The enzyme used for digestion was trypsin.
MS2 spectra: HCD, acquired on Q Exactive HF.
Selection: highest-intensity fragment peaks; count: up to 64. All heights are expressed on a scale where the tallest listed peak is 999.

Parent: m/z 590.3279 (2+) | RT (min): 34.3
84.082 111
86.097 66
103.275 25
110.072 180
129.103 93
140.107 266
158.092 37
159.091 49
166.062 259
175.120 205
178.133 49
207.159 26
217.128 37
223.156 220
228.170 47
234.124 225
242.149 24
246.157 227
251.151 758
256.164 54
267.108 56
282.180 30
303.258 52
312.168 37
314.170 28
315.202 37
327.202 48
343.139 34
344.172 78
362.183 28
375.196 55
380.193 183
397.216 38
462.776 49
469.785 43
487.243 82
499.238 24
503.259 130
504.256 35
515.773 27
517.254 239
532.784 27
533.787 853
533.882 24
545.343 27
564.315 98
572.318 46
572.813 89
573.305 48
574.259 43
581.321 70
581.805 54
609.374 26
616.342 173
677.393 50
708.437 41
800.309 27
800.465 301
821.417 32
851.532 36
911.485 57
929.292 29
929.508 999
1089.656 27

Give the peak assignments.
929.508 y7+ | 533.787 y8++ | 251.151 b2+ | 800.465 y6+ | 246.157 y2+ | 223.156 a2+ | 175.120 y1+ | 380.193 b3+ | 110.072 imm(H) | 616.342 y5+ | 503.259 y4+ | 564.315 b4+ | 581.321 parent-H2O++ | 86.097 imm(L/I) | 267.108 internal-HE | 375.196 y3+ | 677.393 b5+ | 158.092 y1-NH3+ | 362.183 b3-H2O+ | 314.170 internal-EK[Propionyl] | 242.149 internal-IQ

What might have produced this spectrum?
LHEK[Propionyl]IQEAR
Est. probability: 90%

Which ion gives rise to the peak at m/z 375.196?
Peak m/z 375.196 -> y3+: the last 3 residues (EAR), charge 1+.

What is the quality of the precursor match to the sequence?
The expected m/z is 590.3277, making the error +0.4 ppm.

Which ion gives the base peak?
The m/z 929.508 peak is y7+, meaning the last 7 residues (EKIQEAR), charge 1+.